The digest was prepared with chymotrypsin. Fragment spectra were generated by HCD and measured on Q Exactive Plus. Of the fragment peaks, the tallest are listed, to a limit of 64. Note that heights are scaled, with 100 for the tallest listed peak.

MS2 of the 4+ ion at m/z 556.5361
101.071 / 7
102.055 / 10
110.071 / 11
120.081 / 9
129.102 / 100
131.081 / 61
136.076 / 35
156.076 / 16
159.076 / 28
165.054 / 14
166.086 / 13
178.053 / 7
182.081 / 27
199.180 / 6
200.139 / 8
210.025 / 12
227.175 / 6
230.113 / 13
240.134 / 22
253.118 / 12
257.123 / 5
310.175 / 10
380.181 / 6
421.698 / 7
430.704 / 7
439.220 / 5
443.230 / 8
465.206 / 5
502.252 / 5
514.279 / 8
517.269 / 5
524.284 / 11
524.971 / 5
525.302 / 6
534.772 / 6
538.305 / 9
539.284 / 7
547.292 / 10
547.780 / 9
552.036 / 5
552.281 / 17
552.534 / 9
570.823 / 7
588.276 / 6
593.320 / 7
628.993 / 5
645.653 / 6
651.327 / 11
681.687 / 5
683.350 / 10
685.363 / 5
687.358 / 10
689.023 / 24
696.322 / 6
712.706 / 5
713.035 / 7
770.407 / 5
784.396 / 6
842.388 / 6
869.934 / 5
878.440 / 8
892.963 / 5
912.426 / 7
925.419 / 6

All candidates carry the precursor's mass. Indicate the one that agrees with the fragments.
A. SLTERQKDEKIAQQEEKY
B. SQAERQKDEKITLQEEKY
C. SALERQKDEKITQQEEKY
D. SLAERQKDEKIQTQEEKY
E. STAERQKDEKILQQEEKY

Select C (SALERQKDEKITQQEEKY).

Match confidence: 99%
Interpreted peaks: immonium Q 101.071; immonium E 102.055; a2 131.081; immonium Y 136.076; b2 159.076; y1 182.081; y2 310.175; y3 439.220; b5-18 539.284; precursor-18^4 552.036; precursor-17^4 552.281; precursor-17^4 13C 552.534; b10^2 593.320; y15^3 651.327; b6 685.363; y16^3 689.023; y5 696.322; y17^3 712.706; y17^3 13C 713.035; b15^2 892.963; y7 925.419